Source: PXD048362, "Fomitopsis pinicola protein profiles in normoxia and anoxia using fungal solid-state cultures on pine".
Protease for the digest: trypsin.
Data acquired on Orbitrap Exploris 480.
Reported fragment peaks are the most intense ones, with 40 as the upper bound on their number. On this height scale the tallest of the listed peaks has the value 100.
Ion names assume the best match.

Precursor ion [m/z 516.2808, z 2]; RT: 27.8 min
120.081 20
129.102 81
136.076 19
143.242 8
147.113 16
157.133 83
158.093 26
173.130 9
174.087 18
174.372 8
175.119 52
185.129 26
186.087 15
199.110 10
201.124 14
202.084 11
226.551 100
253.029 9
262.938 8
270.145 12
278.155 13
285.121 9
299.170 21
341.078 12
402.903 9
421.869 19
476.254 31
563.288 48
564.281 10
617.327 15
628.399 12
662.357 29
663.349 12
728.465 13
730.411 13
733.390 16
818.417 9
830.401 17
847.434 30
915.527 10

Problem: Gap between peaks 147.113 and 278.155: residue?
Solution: The gap amounts to 131.042; the matching residue is methionine (M) at residue mass 131.040.

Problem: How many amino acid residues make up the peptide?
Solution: 10 residues in total.

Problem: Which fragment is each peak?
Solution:
147.113,y1
278.155,y2
476.254,y4
563.288,y5
662.357,y6
733.390,y7
847.434,y8
185.129,b2
299.170,b3
129.102,y1-H2O
830.401,y8-NH3
157.133,a2

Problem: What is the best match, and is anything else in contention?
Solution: ALNAVSPTMK
Confidence in the match: confident, 99%

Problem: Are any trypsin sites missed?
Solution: Count: 0.

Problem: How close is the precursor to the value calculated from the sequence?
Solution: The computed m/z is 516.2813; the error is therefore -1.0 ppm.

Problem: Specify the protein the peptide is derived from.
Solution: ClpP/crotonase (FOMPIDRAFT_1142360, S8FQA6, Fomitopsis schrenkii), residues 10 to 19.